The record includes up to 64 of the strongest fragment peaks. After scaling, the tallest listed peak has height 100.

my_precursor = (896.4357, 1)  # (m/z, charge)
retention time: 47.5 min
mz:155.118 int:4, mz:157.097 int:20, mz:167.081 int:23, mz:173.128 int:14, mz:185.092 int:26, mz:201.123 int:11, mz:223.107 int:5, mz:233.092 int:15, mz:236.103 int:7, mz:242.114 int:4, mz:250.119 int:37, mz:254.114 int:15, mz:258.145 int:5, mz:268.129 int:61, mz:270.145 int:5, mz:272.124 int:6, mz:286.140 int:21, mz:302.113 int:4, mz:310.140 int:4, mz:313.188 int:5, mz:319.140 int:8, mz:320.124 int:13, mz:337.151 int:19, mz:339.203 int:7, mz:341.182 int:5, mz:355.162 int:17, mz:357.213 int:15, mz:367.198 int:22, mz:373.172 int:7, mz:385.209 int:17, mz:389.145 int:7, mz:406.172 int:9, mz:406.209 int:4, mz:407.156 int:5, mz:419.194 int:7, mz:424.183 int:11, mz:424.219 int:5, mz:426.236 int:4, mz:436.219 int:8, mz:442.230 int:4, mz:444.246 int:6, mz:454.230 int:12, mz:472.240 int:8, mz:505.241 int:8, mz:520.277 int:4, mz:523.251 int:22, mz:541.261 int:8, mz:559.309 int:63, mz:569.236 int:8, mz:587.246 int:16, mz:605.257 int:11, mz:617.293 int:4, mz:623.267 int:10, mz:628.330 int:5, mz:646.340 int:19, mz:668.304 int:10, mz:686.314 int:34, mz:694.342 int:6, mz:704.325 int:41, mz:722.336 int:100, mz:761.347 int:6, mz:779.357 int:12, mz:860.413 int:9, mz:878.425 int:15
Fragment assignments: 722.336 is b7, 559.309 is y6, 268.129 is int PST-H2O, 704.325 is b7-H2O, 286.140 is int PST, 157.097 is y2-H2O, 646.340 is y7, 385.209 is int PSTV, 878.425 is precursor-H2O, 254.114 is int SSP-H2O, 357.213 is y4-H2O, 779.357 is b8, 605.257 is b6-H2O, 623.267 is b6, 373.172 is int SPST, 272.124 is int SSP, 761.347 is b8-H2O, 694.342 is a7, 444.246 is y5-H2O, 223.107 is a2, 258.145 is int TVG, 628.330 is y7-H2O, 310.140 is a3, 442.230 is int PSTVG
Possible sequences:
1. YSSPSTVGV	near certain, 99%
Error: -0.3 ppm | Bonds covered: 5 of 8 | Source protein: SCY1-like protein 2 (SCYL2, Q6P3W7) | Position in protein: 795-803 | Taxon: Homo sapiens | Residues whose order the peaks leave open: Y1-S2, P4-T6

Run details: The sample was taken from Homo sapiens. Conditions of this sample: run type: fraction series; strain: SK-N-MC expressing HLA-A*02:01; material: cells; health: Ewing sarcoma; treatment: untreated; extract: HLA class I peptides (bb7.2 immunoprecipitation); fraction: 2. Digestion enzyme: none used. Data were collected on Orbitrap Fusion.